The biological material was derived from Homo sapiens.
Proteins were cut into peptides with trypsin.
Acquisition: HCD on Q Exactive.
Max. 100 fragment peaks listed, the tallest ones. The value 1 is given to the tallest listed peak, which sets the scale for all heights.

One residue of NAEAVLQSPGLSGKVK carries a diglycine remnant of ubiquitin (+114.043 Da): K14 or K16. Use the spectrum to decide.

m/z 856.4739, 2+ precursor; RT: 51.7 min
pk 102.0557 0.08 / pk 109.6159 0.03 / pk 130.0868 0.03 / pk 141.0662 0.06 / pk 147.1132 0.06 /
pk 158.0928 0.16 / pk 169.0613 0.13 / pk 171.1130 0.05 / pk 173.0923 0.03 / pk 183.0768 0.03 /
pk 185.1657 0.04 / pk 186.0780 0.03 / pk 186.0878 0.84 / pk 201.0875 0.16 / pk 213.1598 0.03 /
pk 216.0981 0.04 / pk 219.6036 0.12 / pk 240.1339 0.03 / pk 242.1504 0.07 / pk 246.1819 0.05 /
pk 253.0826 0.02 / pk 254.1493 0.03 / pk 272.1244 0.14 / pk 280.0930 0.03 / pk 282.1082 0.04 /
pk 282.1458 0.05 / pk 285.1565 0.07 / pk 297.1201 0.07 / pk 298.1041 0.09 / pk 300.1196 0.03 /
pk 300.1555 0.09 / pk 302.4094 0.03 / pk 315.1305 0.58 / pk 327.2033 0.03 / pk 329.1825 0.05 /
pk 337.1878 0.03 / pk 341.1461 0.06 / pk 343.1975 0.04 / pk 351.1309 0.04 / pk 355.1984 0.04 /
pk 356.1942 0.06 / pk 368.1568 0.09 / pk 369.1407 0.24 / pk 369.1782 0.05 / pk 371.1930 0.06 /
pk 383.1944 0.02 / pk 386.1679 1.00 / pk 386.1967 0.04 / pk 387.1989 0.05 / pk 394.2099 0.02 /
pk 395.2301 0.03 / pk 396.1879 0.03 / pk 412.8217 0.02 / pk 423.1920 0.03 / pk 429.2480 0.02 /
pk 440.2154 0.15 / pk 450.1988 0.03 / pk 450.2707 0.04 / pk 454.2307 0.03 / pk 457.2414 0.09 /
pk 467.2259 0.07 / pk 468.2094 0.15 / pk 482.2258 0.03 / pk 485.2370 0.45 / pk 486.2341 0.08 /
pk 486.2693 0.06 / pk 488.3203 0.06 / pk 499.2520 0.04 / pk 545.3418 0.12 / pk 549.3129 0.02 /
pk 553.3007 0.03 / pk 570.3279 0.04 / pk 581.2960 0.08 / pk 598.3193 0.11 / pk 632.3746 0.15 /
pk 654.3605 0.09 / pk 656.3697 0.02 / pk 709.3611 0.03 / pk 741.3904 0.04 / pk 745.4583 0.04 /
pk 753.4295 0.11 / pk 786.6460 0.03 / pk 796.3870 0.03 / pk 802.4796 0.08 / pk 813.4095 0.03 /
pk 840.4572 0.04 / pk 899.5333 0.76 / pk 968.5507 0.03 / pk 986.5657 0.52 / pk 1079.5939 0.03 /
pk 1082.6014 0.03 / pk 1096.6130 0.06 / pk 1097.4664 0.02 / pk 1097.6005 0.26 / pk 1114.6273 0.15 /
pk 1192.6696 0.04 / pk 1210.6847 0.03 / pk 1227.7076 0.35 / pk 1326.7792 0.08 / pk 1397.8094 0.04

When tested against y1 at 147.1132 and y2 at 246.1819, the placement at K14 holds and the placement at K16 does not. The answer is K14, corresponding to NAEAVLQSPGLSGK(gg)VK.

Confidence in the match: confident
Peaks accounted for: 102.06 (Imm-E), 130.09 (y1-17), 147.11 (y1), 158.09 (a2), 169.06 (b2-17), 171.11 (AV internal), 173.09 (AE-28 internal), 183.08 (AE-18 internal), 185.17 (VL-28 internal), 186.09 (b2), 201.09 (AE internal), 213.16 (VL internal), 216.10 (QS internal), 242.15 (LQ internal), 246.18 (y2), 272.12 (AEA internal), 282.15 (EAV-18 internal), 297.12 (b3-18), 298.10 (b3-17), 300.16 (EAV internal), 315.13 (b3), 329.18 (LQS internal), 355.20 (SPGL internal), 368.16 (b4-18), 369.14 (b4-17), 371.19 (AEAV internal), 386.17 (b4), 387.20 (SGK(gg) internal), 450.27 (y8^2), 457.24 (a5), 467.23 (b5-18), 468.21 (b5-17), 485.24 (b5), 486.27 (SGK(gg)V internal), 488.32 (y3), 545.34 (y4), 570.33 (a6), 581.30 (b6-17), 598.32 (b6), 632.37 (y5), 654.36 (PGLSGK(gg) internal), 745.46 (y6), 796.39 (b8-17), 802.48 (y7), 813.41 (b8), 899.53 (y8), 968.55 (y9-18), 986.57 (y9), 1096.61 (y10-18), 1097.60 (y10-17), 1114.63 (y10), 1210.68 (y11-17), 1227.71 (y11), 1326.78 (y12), 1397.81 (y13)